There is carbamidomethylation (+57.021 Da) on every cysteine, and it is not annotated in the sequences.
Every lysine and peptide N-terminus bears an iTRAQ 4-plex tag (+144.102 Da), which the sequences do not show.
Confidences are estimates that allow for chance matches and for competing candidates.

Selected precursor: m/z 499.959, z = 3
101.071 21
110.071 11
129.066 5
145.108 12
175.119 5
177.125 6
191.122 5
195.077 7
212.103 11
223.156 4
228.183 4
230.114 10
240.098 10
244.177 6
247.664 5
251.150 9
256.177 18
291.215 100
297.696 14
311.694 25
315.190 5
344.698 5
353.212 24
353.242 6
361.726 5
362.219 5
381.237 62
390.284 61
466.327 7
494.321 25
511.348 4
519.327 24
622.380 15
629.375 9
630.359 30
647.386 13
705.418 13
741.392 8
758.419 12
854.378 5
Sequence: VHLQTQQEVK - very strong, 99%
Chemical formula: C60[13C]6H112N18[15N]2O19 | Taxon: Mus musculus | Observed mass: 1496.855 Da | Residues whose order the peaks leave open: none
Ion assignments: immonium Q at 101.071, immonium H at 110.071, cleaved tag at 145.108, b_2(2+) at 191.122, internal-QT-H2O at 212.103, internal-HL-CO at 223.156, internal-QT at 230.114, b_1 at 244.177, b_3(2+) at 247.664, internal-HL at 251.150, y_1 at 291.215, b_4(2+) at 311.694, y_4-H2O(2+) at 315.190, b_5-H2O(2+) at 353.212, a_2 at 353.242, b_5(2+) at 362.219, b_2 at 381.237, y_2 at 390.284, a_3 at 466.327, b_3 at 494.321, y_3 at 519.327, b_4 at 622.380, y_4-H2O at 629.375, y_4-NH3 at 630.359, y_4 at 647.386, b_5-H2O at 705.418, y_5-NH3 at 758.419

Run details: Taxonomy: Mus musculus. Conditions of this sample: material: sperm; itraq mix: Cmtm4 knockout and wild type. For digestion, trypsin was used. MS used: Q Exactive.